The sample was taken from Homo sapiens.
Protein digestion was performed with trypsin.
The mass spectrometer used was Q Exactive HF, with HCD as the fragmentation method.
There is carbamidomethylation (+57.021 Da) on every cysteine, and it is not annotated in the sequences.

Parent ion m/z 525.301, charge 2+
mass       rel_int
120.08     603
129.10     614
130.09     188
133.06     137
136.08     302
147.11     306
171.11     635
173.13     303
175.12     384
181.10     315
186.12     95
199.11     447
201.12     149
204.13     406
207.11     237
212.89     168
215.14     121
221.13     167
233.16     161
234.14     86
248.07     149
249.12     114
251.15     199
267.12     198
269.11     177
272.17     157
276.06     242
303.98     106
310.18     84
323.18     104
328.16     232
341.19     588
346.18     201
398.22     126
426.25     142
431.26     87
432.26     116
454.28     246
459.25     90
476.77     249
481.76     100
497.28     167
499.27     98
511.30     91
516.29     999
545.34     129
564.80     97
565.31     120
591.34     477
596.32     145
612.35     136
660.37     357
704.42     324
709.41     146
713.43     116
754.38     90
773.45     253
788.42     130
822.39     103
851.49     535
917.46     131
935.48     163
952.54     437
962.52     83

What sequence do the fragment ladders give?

In neutral form, the 2+ precursor at m/z 525.301 has a mass of 1048.587 Da.

The y-ion series, read from the C-terminus, with a start of 19.018 (water plus a proton):
y1 147.11: +128.09 = K
y2 204.13: +57.02 = G
y3 341.19: +137.06 = H
y4 454.28: +113.09 = L/I
y5 591.34: +137.06 = H
y6 704.42: +113.08 = L/I
y7 851.49: +147.07 = F
y8 952.54: +101.05 = T
From the end of the y ladder to the whole peptide (MH+): 97.05 = P

b ladder (N-terminus first), start = proton (1.007):
b2 199.11: +198.10 = tentatively P + T, order unknown
b3 346.18: +147.07 = F
b5 596.32: +250.14 = tentatively H + L/I, order unknown
b6 709.41: +113.09 = L/I
What is left from the last b ion to MH+ less water: 322.17 = a stretch that the mass alone does not identify

The spectrum is assigned to PTFLHLHGK, calculated mass 1048.582 Da. Telling L from I takes more than these masses.

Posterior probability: 99%
Assigned peaks:
120.08  imm(F)
129.10  y1-H2O
130.09  y1-NH3
147.11  y1
171.11  a2
181.10  b2-H2O
186.12  y2-H2O
199.11  b2
204.13  y2
221.13  TF-CO internal
249.12  TF internal
251.15  LH internal
323.18  y3-H2O
328.16  b3-H2O
341.19  y3
346.18  b3
398.22  FLH internal
426.25  y7(2+)
454.28  y4
476.77  y8(2+)
499.27  TFLH internal
516.29  prec-H2O(2+)
591.34  y5
596.32  b5
704.42  y6
709.41  b6
851.49  y7
952.54  y8